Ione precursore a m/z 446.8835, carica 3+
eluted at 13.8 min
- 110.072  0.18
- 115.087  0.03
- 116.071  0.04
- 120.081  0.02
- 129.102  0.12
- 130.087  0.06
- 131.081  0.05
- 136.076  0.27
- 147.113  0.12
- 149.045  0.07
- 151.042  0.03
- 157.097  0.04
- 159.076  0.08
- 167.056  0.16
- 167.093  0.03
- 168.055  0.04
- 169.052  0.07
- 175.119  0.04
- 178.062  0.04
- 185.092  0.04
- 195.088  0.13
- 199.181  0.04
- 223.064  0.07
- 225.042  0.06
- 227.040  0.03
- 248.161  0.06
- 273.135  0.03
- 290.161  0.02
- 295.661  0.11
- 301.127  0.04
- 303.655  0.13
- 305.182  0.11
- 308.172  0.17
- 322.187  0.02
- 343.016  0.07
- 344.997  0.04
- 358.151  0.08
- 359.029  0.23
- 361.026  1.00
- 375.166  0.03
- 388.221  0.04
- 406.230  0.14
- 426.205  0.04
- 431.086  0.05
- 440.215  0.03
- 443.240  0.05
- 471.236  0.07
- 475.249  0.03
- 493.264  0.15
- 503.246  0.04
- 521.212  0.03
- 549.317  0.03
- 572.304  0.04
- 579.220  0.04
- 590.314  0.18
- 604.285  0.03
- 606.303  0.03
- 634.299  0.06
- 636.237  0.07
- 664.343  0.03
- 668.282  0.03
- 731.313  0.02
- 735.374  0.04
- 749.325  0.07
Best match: LGHYYDPSTGTK
Probability: 0.99
Chemical formula: C60H87N15O20; Monoisotopic mass: 1337.6252 Da; Error: +2.6 ppm; Intensity explained: 43%; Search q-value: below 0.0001; Source protein: Uncharacterized protein (CHLRE_12g484900v5, A0A2K3D1R4); Protein positions: 103-114; Protein's organism: Chlamydomonas reinhardtii; Residues the ladder does not order: L1-H3
Annotated peaks: 110.072 (immonium H), 116.071 (y2-NH3++), 129.102 (y1-H2O+), 130.087 (y1-NH3+), 136.076 (immonium Y), 147.113 (y1+), 248.161 (y2+), 290.161 (b3-H2O+), 295.661 (y6++), 305.182 (y3+), 308.172 (b3+), 358.151 (internal GHY), 375.166 (b6++), 388.221 (y4-H2O+), 406.230 (y4+), 443.240 (a4+), 471.236 (b4+), 475.249 (y5-H2O+), 493.264 (y5+), 521.212 (internal GHYY), 572.304 (y6-H2O+), 579.220 (internal HYYD), 590.314 (y6+), 606.303 (a5+), 634.299 (b5+), 731.313 (b6-H2O+), 749.325 (b6+)

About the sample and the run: The sample derives from Chlamydomonas reinhardtii. The sample: strain: 21gr (CC-1690, mt+); genotype: wild type; material: cilia. Digest: trypsin. Acquisition details: instrument Q Exactive HF, fragmentation HCD.